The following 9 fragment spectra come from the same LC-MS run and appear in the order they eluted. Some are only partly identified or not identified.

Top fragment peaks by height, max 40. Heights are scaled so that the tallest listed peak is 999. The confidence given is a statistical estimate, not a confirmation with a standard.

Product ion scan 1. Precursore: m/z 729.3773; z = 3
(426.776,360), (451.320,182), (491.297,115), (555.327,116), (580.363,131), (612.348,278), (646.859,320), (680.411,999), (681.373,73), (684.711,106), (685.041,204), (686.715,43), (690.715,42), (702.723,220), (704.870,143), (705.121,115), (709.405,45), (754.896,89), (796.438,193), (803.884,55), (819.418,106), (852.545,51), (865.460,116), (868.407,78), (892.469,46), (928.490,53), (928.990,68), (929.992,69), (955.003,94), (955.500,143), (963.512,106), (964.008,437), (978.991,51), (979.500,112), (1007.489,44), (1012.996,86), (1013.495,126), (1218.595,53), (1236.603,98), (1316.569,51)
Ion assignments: 451.320 is y1 | 580.363 is y2 | 709.405 is y3 | 796.438 is y4 | 852.545 is b2 | 426.776 is b2^2 | 491.297 is b3^2 | 555.327 is b4^2 | 612.348 is b5^2 | 803.884 is b8^2 | 868.407 is b9^2 | 865.460 is y5-H3PO4 | 979.500 is y6-H3PO4 | 1236.603 is y8-H3PO4 | 1316.569 is y8-H2O | 646.859 is b6-H3PO4^2 | 754.896 is b8-H3PO4^2 | 819.418 is b9-H3PO4^2
Best candidate: (+304.21)-K(+304.21)DEQNS(+79.97)SEEK(+304.21) [99%]

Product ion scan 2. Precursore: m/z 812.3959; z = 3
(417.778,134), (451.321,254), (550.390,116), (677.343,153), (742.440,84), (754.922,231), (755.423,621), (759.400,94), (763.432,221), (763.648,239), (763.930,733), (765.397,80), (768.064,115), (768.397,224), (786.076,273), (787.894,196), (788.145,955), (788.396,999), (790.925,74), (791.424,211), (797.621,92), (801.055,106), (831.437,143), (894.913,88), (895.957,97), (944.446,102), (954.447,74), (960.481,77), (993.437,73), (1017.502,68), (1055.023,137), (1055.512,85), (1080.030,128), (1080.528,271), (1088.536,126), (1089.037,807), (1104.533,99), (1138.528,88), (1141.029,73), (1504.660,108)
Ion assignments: 451.321 is y1 | 550.390 is y2 | 417.778 is y4^2 | 944.446 is y12^2 | 677.343 is b3 | 954.447 is b5
Best candidate: (+304.21)-NEEYNTSYES(+79.97)QRVK(+304.21) [50%] or (+304.21)-NEEYNTSY(+79.97)ESQRVK(+304.21) [25%] or (+304.21)-NEEYNTS(+79.97)YESQRVK(+304.21) [10%]

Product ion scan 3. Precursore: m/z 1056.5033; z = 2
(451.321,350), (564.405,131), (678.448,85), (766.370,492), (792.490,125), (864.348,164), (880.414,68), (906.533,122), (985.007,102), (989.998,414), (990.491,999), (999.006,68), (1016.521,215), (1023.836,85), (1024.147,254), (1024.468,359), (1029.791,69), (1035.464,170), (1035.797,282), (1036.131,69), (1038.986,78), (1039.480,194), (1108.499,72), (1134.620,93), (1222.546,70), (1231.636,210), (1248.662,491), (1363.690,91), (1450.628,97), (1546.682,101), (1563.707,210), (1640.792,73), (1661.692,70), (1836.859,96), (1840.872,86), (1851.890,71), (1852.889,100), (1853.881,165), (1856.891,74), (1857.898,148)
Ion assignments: 451.321 is y1 | 564.405 is y2 | 678.448 is y3 | 792.490 is y4 | 906.533 is y5 | 1134.620 is y7 | 1248.662 is y8 | 1363.690 is y9 | 1640.792 is y11 | 864.348 is b4 | 1661.692 is b11 | 1231.636 is y8-NH3 | 766.370 is b4-H3PO4 | 880.414 is b5-H3PO4 | 1108.499 is b7-H3PO4 | 1222.546 is b8-H3PO4 | 1450.628 is b10-H3PO4 | 1563.707 is b11-H3PO4
Best candidate: (+304.21)-S(+79.97)YNDNNNNNNLK(+304.21) [99%]

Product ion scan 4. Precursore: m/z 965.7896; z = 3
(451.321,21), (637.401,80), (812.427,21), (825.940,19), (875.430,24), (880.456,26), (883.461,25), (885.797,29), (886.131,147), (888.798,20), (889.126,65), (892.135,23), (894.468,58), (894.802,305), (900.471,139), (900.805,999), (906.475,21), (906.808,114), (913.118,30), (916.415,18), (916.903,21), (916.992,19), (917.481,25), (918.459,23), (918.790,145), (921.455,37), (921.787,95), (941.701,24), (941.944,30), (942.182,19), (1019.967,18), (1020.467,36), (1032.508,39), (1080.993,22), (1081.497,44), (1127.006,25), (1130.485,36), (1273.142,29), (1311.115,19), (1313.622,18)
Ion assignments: 451.321 is y1 | 637.401 is y2 | 1130.485 is y6-NH3 | 916.415 is y12-H3PO4^2 | 825.940 is b9-H3PO4^2 | 1080.993 is b13-H3PO4^2 | 1081.497 is b13-H3PO4^2 iso1
Best candidate: (+304.21)-K(+304.21)NDNTS(+79.97)ERDNS(+79.97)NDWK(+304.21) [60%] or (+304.21)-K(+304.21)NDNT(+79.97)SERDNS(+79.97)NDWK(+304.21) [30%]

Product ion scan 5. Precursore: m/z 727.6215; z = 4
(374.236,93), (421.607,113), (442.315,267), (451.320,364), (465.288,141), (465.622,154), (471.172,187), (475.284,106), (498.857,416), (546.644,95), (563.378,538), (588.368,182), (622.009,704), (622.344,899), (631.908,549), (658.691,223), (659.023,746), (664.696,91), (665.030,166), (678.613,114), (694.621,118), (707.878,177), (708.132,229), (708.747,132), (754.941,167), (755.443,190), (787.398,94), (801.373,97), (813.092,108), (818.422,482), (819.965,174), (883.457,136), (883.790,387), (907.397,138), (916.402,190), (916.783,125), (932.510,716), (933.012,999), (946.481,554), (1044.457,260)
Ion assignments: 451.320 is y1 | 442.315 is y2^2 | 498.857 is y3^2 | 563.378 is y4^2 | 631.908 is y5^2 | 421.607 is y5^3 | 465.288 is y6^3 | 754.941 is y7^2 | 546.644 is y8^3 | 932.510 is y10^2 | 622.009 is y10^3 | 664.696 is y11^3 | 801.373 is b4 | 916.402 is b5 | 1044.457 is b6 | 475.284 is b2-H3PO4 | 588.368 is b3-H3PO4 | 818.422 is b5-H3PO4 | 946.481 is b6-H3PO4 | 907.397 is b13-H3PO4^2 | 471.172 is int PEED | 465.622 is y6^3 iso1 | 622.344 is y10^3 iso1 | 665.030 is y11^3 iso1 | 755.443 is y7^2 iso1 | 933.012 is y10^2 iso1
Best candidate: (+304.21)-S(+79.97)TLDDQPEEDMHEIK(+304.21)K(+304.21) [80%] or (+304.21)-ST(+79.97)LDDQPEEDMHEIK(+304.21)K(+304.21) [20%]

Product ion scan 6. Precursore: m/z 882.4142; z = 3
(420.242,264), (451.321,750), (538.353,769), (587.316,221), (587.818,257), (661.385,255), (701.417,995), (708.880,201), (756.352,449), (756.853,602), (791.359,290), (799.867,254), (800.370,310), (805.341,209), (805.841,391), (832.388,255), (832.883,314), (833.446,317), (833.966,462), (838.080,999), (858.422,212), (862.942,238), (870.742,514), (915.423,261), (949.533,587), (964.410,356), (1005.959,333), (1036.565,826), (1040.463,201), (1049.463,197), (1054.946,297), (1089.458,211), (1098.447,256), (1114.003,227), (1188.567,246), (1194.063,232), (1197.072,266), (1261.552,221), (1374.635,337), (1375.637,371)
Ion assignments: 451.321 is y1 | 538.353 is y2 | 701.417 is y3 | 949.533 is y5 | 1036.565 is y6 | 587.316 is y7^2 | 420.242 is b1 | 661.385 is b3 | 805.341 is b11^2 | 915.423 is y13-H3PO4^2 | 1261.552 is b9-H3PO4 | 1374.635 is b10-H3PO4 | 756.352 is b11-H3PO4^2 | 799.867 is b12-H3PO4^2 | 1089.458 is b16-NH3^2 | 587.818 is y7^2 iso1 | 756.853 is b11-H3PO4^2 iso1 | 800.370 is b12-H3PO4^2 iso1 | 805.841 is b11^2 iso1 | 1375.637 is b10-H3PO4 iso1
Best candidate: (+304.21)-DLQGDS(+79.97)DDELHSTFYSK(+304.21) [99%]

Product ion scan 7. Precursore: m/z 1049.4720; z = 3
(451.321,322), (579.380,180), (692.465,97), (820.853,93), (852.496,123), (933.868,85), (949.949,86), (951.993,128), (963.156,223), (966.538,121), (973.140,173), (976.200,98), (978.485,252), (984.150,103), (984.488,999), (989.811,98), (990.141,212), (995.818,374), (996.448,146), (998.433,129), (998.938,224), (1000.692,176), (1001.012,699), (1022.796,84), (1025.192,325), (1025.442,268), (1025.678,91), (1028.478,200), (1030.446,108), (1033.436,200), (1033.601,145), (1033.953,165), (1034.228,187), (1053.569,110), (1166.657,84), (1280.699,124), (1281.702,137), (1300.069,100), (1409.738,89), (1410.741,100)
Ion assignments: 451.321 is y1 | 579.380 is y2 | 692.465 is y3 | 852.496 is y4 | 966.538 is y5 | 1053.569 is y6 | 1166.657 is y7 | 1280.699 is y8 | 1409.738 is y9 | 933.868 is b12^2 | 998.433 is b14-H3PO4^2 | 998.938 is b14-H3PO4^2 iso1 | 1281.702 is y8 iso1 | 1410.741 is y9 iso1
Best candidate: (+304.21)-VS(+79.97)NM(+15.99)EMHS(+79.97)NNIENISNC(+57.02)IQK(+304.21) [50%] or (+304.21)-VS(+79.97)NMEM(+15.99)HS(+79.97)NNIENISNC(+57.02)IQK(+304.21) [40%]

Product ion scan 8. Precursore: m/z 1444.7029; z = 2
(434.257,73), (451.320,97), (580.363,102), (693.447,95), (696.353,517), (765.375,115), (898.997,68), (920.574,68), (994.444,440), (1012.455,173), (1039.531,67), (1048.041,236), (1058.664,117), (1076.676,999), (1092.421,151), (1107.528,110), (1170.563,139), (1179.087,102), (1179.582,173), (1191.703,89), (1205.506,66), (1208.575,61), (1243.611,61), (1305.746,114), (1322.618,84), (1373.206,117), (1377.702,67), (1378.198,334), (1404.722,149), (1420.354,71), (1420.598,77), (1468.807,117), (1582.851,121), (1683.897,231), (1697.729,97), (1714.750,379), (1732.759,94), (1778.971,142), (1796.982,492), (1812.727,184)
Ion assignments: 451.320 is y1 | 580.363 is y2 | 693.447 is y3 | 920.574 is y5 | 1076.676 is y6 | 1191.703 is y7 | 1305.746 is y8 | 1468.807 is y9 | 1582.851 is y10 | 1683.897 is y11 | 1796.982 is y12 | 898.997 is y12^2 | 434.257 is b1 | 696.353 is b3 | 1092.421 is b6 | 1205.506 is b7 | 1420.598 is b9 | 1812.727 is b12 | 1058.664 is y6-H2O | 1778.971 is y12-H2O | 1048.041 is y15-H3PO4^2 | 1179.087 is y17-H3PO4^2 | 765.375 is b4-H3PO4 | 994.444 is b6-H3PO4 | 1107.528 is b7-H3PO4 | 1208.575 is b8-H3PO4 | 1322.618 is b9-H3PO4 | 1714.750 is b12-H3PO4 | 1170.563 is b17-H3PO4^2 | 1179.582 is y17-H3PO4^2 iso1
Best candidate: (+304.21)-EFDS(+79.97)NDITNYNDRNIIEK(+304.21) [99%]

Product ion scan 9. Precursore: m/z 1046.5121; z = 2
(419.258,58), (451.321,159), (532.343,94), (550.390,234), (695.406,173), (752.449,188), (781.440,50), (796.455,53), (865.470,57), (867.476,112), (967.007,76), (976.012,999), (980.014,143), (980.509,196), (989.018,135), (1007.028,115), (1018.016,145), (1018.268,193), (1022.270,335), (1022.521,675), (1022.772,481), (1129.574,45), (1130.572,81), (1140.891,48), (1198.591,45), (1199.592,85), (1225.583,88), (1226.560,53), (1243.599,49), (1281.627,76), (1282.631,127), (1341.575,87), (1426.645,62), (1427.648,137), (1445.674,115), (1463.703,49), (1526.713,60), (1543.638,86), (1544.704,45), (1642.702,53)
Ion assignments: 451.321 is y1 | 550.390 is y2 | 752.449 is y4 | 867.476 is y5 | 1129.574 is y7 | 419.258 is b1 | 532.343 is b2 | 695.406 is b3 | 796.455 is b4 | 1198.591 is y8-H3PO4 | 865.470 is b5-H3PO4
Best candidate: (+304.21)-NIYTS(+79.97)FDDSDVK(+304.21) [99%]

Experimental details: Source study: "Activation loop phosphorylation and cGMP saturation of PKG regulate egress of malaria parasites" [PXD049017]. The material is from Plasmodium falciparum 3D7. Saponin-lysed schizonts, urea extraction, LysC/trypsin digestion, TMTpro 18-plex labelling, SMOAC (TiO2 and Fe-NTA) phosphopeptide enrichment, high-pH reversed-phase fractionation; nanoLC on 50 cm EASY-Spray column, Orbitrap DDA with HCD MS2 and SPS MS3. Sample details: strain: 3D7; material: schizonts; treatment: compound 2 for 2 h then washout for 15 min; extract: phosphopeptides (SMOAC TiO2 and Fe-NTA), high pH reversed-phase fraction; tmt mix: PKG-GFP control, pkg T695A and pkg T695E lines (rapamycin treated), 3 biological x 2 technical replicates; fraction: 4. Proteins were cut into peptides with trypsin. Spectra from Orbitrap Eclipse, fragmentation method CID.